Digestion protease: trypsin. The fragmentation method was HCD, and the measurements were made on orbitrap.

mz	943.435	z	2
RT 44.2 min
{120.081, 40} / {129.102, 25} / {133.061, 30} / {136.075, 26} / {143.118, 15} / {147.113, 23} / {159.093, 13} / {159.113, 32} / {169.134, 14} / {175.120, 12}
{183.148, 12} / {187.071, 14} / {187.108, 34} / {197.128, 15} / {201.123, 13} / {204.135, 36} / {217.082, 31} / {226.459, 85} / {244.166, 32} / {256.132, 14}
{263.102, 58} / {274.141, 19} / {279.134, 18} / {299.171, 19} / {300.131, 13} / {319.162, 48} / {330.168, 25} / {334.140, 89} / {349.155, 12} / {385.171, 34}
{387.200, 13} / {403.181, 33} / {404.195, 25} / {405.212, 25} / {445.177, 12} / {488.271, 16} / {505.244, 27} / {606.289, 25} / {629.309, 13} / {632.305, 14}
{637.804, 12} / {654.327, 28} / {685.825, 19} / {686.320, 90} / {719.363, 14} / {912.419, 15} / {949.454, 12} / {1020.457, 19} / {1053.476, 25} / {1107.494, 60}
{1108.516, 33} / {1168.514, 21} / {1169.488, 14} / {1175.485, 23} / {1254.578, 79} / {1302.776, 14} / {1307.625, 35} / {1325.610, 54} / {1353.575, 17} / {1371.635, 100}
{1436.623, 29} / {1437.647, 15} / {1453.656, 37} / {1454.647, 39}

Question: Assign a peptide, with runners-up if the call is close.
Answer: FDAVQAFSDDALTTC[+57.0215]PK (confidence 99%)

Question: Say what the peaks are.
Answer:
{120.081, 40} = Imm-F / {129.102, 25} = y1-H2O+ / {133.061, 30} = ? / {136.075, 26} = ? / {143.118, 15} = ? / {147.113, 23} = y1+ / {159.093, 13} = ? / {159.113, 32} = ? / {169.134, 14} = ? / {175.120, 12} = ?
{183.148, 12} = ? / {187.071, 14} = ? / {187.108, 34} = ? / {197.128, 15} = ? / {201.123, 13} = ? / {204.135, 36} = ? / {217.082, 31} = ? / {226.459, 85} = ? / {244.166, 32} = y2+ / {256.132, 14} = ?
{263.102, 58} = b2+ / {274.141, 19} = ? / {279.134, 18} = ? / {299.171, 19} = int AVQ / {300.131, 13} = ? / {319.162, 48} = ? / {330.168, 25} = ? / {334.140, 89} = b3+ / {349.155, 12} = ? / {385.171, 34} = ?
{387.200, 13} = ? / {403.181, 33} = ? / {404.195, 25} = y3+ / {405.212, 25} = ? / {445.177, 12} = ? / {488.271, 16} = ? / {505.244, 27} = y4+ / {606.289, 25} = y5+ / {629.309, 13} = ? / {632.305, 14} = b6+
{637.804, 12} = ? / {654.327, 28} = ? / {685.825, 19} = ? / {686.320, 90} = ? / {719.363, 14} = y6+ / {912.419, 15} = ? / {949.454, 12} = ? / {1020.457, 19} = y9+ / {1053.476, 25} = ? / {1107.494, 60} = y10+
{1108.516, 33} = ? / {1168.514, 21} = ? / {1169.488, 14} = ? / {1175.485, 23} = ? / {1254.578, 79} = y11+ / {1302.776, 14} = ? / {1307.625, 35} = ? / {1325.610, 54} = y12+ / {1353.575, 17} = ? / {1371.635, 100} = ?
{1436.623, 29} = y13-NH3+ / {1437.647, 15} = ? / {1453.656, 37} = y13+ / {1454.647, 39} = ?

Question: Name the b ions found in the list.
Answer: b2, b3 and b6.